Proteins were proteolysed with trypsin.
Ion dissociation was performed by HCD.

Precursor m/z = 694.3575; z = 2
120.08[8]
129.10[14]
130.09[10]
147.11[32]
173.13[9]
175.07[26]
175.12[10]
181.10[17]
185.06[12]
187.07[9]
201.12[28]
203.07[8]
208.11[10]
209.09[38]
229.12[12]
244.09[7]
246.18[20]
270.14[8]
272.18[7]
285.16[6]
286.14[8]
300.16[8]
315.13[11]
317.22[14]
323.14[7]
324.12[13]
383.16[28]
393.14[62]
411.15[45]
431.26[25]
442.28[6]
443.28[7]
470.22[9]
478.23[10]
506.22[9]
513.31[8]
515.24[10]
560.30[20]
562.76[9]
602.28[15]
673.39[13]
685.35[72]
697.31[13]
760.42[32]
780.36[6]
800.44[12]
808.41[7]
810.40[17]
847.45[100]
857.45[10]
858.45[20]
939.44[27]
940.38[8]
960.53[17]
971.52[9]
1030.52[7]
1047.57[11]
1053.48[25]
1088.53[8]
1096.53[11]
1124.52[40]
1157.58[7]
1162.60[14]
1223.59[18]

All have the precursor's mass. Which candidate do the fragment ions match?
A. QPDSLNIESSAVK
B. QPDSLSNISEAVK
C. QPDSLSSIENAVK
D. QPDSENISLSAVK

Option: C; peptide: QPDSLSSIENAVK. b and y ions matched: 7 for A, 8 for B, 11 for C and 6 for D.

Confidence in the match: firm
Ions assigned: y1-18 at 129.10, y1-17 at 130.09, y1 at 147.11, internal SL-28 at 173.13, internal SS at 175.07, internal DS-18 at 185.06, internal SL at 201.12, internal DS at 203.07, b2-18 at 208.11, b2-17 at 209.09, internal EN at 244.09, y2 at 246.18, internal NAV at 285.16, internal ENA at 315.13, y3 at 317.22, b3-18 at 323.14, b3-17 at 324.12, b4-17 at 411.15, y4 at 431.26, y5 at 560.30, y6 at 673.39, parent-18^2 at 685.35, b7-18 at 697.31, y7 at 760.42, b8-18 at 810.40, y8 at 847.45, b9-18 at 939.44, y9 at 960.53, y10 at 1047.57, b10-18 at 1053.48, b11-18 at 1124.52, y11 at 1162.60, b12-18 at 1223.59